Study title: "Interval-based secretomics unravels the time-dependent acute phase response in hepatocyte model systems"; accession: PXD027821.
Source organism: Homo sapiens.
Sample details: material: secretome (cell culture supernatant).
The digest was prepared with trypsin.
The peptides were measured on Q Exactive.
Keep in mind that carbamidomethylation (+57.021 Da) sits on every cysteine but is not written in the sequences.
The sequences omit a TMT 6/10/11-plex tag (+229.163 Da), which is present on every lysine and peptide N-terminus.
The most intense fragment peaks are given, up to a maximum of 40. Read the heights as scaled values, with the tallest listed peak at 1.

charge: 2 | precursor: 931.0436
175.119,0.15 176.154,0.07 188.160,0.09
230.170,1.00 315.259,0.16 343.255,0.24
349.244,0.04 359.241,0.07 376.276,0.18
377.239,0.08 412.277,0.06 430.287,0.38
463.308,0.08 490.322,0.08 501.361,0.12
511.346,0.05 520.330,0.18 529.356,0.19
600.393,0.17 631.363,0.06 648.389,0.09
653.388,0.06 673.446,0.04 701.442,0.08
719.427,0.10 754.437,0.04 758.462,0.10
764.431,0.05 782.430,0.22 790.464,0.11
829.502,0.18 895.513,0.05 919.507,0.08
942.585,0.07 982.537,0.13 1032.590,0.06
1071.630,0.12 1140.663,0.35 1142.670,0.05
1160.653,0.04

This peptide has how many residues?
Residue count: 15.

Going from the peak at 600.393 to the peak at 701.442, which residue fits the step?
The step is 101.049; threonine (T) has residue mass 101.048 and matches it.

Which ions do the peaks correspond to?
mz,ion
376.276,y1+
463.308,y2+
520.330,y3+
648.389,y4+
719.427,y5+
790.464,y6+
919.507,y7+
1032.590,y8+
1160.653,y10+
343.255,b1+
430.287,b2+
529.356,b3+
600.393,b4+
701.442,b5+
758.462,b6+
829.502,b7+
942.585,b8+
1071.630,b9+
1142.670,b10+
412.277,b2-H2O+
511.346,b3-H2O+
315.259,a1+
501.361,a3+
673.446,a5+
230.170,whole tag

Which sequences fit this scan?
1) ISVATGALEAAQGSK (confidence 99%)

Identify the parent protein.
Host cell factor 1 (HCFC1, P51610), residues 1149 to 1163.

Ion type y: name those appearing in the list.
y1, y2, y3, y4, y5, y6, y7, y8 and y10.

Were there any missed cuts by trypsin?
No missed cleavages.